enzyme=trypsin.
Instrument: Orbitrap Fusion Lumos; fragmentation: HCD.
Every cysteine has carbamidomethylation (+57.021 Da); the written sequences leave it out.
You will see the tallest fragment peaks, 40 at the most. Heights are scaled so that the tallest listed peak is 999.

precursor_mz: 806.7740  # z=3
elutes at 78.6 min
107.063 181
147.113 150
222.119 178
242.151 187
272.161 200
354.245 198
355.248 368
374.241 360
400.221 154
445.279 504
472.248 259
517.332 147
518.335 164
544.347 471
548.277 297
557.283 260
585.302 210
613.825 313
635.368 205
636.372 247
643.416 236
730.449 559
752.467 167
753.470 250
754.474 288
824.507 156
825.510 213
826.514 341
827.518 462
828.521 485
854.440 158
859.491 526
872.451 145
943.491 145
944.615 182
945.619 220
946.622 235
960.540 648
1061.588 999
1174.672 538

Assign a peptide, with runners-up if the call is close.
SALQNATSVASTLLTTESVVANIK
How sure: firm, 99%

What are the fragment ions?
mz,ion
147.113,y1
242.151,int LQ
272.161,b3
374.241,y3
400.221,b4
445.279,y4
544.347,y5
585.302,b6
643.416,y6
730.449,y7
854.440,b9-18
859.491,y8
872.451,b9
943.491,b10
960.540,y9
1061.588,y10
1174.672,y11

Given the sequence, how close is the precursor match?
theoretical_mz=806.7744; error=-0.5 ppm.

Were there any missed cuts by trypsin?
No.